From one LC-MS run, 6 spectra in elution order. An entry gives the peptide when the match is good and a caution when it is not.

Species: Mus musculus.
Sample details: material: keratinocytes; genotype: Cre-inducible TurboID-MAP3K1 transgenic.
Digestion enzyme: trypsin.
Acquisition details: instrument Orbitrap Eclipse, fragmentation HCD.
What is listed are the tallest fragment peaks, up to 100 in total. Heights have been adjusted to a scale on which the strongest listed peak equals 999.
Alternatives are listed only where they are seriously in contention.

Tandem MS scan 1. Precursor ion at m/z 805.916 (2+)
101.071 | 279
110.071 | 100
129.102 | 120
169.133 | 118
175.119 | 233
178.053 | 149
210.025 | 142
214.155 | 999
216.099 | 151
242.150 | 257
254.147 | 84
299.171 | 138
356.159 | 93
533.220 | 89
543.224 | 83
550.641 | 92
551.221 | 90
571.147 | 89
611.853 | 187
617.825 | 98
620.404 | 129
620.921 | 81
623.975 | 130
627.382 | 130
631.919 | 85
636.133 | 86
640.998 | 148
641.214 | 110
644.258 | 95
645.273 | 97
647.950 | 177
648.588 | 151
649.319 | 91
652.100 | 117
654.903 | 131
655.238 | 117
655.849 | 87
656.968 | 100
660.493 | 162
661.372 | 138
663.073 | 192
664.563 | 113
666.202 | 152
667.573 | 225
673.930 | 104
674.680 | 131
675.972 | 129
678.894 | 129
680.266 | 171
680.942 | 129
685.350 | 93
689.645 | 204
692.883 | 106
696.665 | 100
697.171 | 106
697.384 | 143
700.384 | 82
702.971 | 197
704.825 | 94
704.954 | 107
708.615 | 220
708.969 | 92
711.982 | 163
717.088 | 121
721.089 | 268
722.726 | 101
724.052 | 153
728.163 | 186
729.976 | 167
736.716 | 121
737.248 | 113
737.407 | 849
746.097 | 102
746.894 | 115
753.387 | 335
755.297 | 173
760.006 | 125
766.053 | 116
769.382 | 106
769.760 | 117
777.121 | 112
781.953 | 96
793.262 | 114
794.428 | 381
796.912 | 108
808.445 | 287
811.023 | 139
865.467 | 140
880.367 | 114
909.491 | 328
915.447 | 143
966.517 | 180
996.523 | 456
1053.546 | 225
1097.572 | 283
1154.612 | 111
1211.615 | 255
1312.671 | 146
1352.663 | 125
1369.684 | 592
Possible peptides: unidentified

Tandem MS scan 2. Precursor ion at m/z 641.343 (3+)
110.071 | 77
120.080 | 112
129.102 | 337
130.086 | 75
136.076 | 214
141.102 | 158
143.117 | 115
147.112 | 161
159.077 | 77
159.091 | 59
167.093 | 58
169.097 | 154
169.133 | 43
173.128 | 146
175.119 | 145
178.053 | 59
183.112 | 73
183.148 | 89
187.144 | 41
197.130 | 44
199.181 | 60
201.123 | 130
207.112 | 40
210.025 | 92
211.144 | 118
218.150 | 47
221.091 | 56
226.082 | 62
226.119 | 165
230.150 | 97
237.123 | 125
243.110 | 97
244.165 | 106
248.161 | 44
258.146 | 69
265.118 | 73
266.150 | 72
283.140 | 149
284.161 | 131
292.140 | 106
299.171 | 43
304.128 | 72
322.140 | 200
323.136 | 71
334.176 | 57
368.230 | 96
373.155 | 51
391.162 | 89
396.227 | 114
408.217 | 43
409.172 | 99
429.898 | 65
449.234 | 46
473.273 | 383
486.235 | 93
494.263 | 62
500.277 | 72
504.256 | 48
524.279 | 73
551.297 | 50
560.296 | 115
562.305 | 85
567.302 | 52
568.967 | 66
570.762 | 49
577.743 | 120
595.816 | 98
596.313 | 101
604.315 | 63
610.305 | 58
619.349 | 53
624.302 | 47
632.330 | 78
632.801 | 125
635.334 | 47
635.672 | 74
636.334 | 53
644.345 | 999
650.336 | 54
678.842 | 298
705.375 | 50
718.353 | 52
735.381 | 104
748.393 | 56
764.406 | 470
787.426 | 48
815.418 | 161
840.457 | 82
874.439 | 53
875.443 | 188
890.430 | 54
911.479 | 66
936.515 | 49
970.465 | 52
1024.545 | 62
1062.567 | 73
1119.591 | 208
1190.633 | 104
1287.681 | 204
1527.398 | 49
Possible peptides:
- ISTYGLPAGGIQPH(+57.02)PQTK - 90%
Mods: carbamidomethylation on H14
Assignments:
110.07: H immonium
129.10: y(1)-H2O
130.09: y(1)-NH3
136.08: Y immonium
141.10: internal PA-CO
147.11: y(1)
169.10: internal PA
173.13: a(2)
183.11: b(2)-H2O
183.15: internal LP-CO
201.12: b(2)
211.14: internal LP
221.09: internal YG
226.12: internal QP
230.15: y(2)-H2O
237.12: internal TY-CO
248.16: y(2)
265.12: internal TY
283.14: internal PAGG
284.16: b(3)-H2O
292.14: internal PH(+57.02)
299.17: internal GIQ
304.13: internal TYG-H2O
322.14: internal TYG
334.18: y(5)++
396.23: internal GIQP
409.17: internal STYG
473.27: y(4)
524.28: internal PAGGIQ
551.30: y(10)-H2O++
560.30: y(10)++
595.82: y(11)++
596.31: y(11)++ M+1
635.33: b(6)
635.67: p-NH3+++
644.35: y(12)++
650.34: y(5)-NH3
764.41: y(6)
875.44: y(7)-NH3
1062.57: y(9)
1119.59: y(10)
1190.63: y(11)
1287.68: y(12)

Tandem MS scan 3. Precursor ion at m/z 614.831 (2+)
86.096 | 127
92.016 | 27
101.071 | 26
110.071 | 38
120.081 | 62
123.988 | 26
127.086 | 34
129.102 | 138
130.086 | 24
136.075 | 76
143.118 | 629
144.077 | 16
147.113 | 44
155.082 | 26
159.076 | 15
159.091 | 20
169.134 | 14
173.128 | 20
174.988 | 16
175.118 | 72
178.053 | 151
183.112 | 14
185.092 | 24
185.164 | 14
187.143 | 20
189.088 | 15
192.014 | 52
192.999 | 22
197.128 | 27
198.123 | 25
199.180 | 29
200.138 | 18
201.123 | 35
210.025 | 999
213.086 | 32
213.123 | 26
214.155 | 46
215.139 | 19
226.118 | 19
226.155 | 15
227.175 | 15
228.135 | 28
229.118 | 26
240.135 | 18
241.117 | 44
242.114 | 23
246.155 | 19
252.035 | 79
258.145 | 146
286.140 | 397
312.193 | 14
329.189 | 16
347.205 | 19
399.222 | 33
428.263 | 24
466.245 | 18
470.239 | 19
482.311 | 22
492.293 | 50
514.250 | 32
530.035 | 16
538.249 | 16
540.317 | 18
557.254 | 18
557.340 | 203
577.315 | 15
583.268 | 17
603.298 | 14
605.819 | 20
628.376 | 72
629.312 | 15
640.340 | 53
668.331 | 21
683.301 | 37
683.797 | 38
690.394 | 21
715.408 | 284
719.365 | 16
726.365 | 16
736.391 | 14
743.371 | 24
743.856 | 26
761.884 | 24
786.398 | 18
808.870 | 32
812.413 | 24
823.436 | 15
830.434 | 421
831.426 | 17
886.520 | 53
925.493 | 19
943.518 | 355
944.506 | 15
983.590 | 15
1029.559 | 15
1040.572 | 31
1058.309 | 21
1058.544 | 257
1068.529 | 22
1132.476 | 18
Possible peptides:
- (+57.02)-LDIDSAPITAR - 80%
Assignments:
86.10: L/I immonium
143.12: a(1)
159.08: internal SA
175.12: y(1)
187.14: internal IT-CO
197.13: internal IT-H2O
201.12: internal DI-CO
215.14: internal IT
229.12: internal DI
246.16: y(2)
258.15: a(2)
286.14: b(2)
312.19: internal PIT
329.19: y(3)-H2O
347.21: y(3)
399.22: b(3)
514.25: b(4)
540.32: y(5)-NH3
557.34: y(5)
583.27: b(5)-H2O
605.82: p-H2O++
628.38: y(6)
715.41: y(7)
830.43: y(8)
943.52: y(9)
1058.54: y(10)

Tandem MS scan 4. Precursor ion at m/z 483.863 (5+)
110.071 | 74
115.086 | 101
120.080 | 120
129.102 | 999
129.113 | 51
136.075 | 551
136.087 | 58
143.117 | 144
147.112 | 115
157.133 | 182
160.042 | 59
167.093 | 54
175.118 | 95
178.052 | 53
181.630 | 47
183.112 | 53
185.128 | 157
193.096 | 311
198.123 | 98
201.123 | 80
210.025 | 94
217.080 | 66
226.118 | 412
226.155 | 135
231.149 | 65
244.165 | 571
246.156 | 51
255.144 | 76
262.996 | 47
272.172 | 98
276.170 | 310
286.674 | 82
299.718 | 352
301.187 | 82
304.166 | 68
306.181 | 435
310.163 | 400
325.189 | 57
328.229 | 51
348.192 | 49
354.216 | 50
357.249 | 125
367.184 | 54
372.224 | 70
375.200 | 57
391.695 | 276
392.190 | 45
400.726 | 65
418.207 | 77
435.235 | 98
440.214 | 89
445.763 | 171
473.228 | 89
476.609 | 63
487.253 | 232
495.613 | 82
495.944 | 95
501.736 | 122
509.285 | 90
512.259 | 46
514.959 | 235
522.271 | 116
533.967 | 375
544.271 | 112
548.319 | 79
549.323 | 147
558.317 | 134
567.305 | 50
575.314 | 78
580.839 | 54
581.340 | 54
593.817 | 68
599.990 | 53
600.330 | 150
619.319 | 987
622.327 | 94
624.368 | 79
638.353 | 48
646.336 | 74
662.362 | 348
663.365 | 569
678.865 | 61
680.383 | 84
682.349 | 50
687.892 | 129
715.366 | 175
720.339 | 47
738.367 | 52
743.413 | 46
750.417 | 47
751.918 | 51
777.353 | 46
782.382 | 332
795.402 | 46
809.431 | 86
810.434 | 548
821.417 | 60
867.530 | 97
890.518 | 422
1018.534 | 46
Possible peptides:
- GSKVDIDTPQVDVH(+57.02)GPDLKIPK - 35%
- GSKVDIDTPQVDVHGPD(+57.02)LKIPK - 15%
- GSKVDIDTPQVDVHGPDLK(+57.02)IPK - 10%
- GSKVDIDTPQVD(+57.02)VHGPDLKIPK - 5%
Assignments, assuming the first:
110.07: H immonium
129.10: y(1)-H2O
147.11: y(1)
226.16: y(2)-H2O
244.17: y(2)
255.14: b(3)-H2O
299.72: y(5)++
354.22: b(4)-H2O
357.25: y(3)
372.22: b(4)
487.25: b(5)
512.26: b(10)-H2O++
533.97: y(14)+++
580.84: y(10)++
581.34: y(10)++ M+1
600.33: b(6)
638.35: y(11)++
687.89: y(12)++
715.37: b(7)
743.41: y(13)-NH3++
751.92: y(13)++
867.53: y(8)

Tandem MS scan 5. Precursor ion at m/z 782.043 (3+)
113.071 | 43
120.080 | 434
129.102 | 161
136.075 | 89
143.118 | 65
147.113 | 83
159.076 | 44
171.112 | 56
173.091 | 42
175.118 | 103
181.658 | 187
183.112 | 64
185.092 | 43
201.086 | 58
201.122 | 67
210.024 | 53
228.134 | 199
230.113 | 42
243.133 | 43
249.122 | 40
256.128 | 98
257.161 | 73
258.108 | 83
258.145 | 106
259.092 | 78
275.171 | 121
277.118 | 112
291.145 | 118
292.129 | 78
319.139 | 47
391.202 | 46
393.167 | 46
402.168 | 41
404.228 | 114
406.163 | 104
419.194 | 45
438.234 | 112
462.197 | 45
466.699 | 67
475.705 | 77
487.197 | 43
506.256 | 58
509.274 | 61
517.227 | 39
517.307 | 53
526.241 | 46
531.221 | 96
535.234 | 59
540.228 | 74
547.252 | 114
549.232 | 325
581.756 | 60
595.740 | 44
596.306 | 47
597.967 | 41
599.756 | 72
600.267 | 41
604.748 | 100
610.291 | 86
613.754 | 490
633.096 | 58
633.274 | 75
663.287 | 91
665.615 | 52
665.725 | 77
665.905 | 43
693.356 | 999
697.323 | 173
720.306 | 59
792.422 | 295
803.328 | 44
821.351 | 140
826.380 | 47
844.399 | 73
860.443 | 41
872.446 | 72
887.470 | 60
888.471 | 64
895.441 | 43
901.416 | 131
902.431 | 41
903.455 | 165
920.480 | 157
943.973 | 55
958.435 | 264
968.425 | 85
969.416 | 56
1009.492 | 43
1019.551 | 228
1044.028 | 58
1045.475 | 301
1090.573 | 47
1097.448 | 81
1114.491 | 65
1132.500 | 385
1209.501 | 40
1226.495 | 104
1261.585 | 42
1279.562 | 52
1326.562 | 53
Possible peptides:
- M(+15.99)D(+57.02)KNASTFEEVVQVPSAYQK - 35%
- (+57.02)-M(+15.99)DKNASTFEEVVQVPSAYQK - 15%
- M(+15.99)DK(+57.02)NASTFEEVVQVPSAYQK - 10%
Assignments, assuming the first:
120.08: F immonium
129.10: y(1)-H2O
136.08: Y immonium
147.11: y(1)
159.08: internal AS
185.09: internal PS
228.13: internal VQ
249.12: internal TF
256.13: internal PSA
257.16: y(2)-H2O
258.15: y(2)-NH3
259.09: internal EE
275.17: y(2)
277.12: internal FE
292.13: internal YQ
402.17: b(7)-H2O++
406.16: internal FEE
419.19: internal PSAY
438.23: y(3)
475.71: b(8)-H2O++
509.27: y(4)
540.23: b(9)-H2O++
547.25: internal PSAYQ
549.23: b(9)++
596.31: y(5)
604.75: b(10)-H2O++
613.75: b(10)++
633.27: b(5)
663.29: b(11)++
693.36: y(6)
720.31: b(6)
792.42: y(7)
803.33: b(7)-H2O
821.35: b(7)
826.38: b(14)++
903.46: y(8)-NH3
920.48: y(8)
968.43: b(8)
1019.55: y(9)
1097.45: b(9)
1226.50: b(10)

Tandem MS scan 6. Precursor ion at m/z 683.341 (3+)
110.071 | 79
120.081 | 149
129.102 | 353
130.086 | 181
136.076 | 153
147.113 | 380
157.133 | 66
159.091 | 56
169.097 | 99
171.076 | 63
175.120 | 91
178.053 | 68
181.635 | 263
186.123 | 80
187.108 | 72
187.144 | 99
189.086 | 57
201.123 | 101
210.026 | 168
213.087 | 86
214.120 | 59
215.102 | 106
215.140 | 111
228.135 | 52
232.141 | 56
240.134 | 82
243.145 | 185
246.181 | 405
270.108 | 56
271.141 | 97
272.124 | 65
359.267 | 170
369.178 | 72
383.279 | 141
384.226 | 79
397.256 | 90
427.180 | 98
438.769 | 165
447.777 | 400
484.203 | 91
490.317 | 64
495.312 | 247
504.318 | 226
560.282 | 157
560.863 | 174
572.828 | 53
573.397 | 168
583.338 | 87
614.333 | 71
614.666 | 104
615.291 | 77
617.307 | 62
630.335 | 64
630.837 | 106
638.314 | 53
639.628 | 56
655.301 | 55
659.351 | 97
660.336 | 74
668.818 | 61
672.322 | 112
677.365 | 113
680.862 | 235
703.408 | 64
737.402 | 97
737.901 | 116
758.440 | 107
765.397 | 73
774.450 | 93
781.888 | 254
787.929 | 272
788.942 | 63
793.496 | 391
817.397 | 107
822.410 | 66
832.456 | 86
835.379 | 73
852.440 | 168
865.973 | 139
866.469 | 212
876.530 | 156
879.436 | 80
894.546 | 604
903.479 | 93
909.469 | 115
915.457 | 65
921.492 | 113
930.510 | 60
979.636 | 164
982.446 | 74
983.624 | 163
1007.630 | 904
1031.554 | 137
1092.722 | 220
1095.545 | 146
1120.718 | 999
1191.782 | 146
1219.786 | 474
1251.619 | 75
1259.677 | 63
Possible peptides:
- VDISAPDVDVQGPD(+57.02)WHLK - 30%
- VDISAPDVD(+57.02)VQGPDWHLK - 5%
Assignments, assuming the first:
110.07: H immonium
129.10: y(1)-H2O
130.09: y(1)-NH3
147.11: y(1)
159.09: W immonium
187.11: a(2)
215.10: b(2)
397.26: y(3)
560.28: y(9)-NH3++
583.34: y(4)
617.31: y(10)-H2O++
781.89: y(13)++
817.40: y(14)++
852.44: y(6)
909.47: y(7)
1251.62: y(10)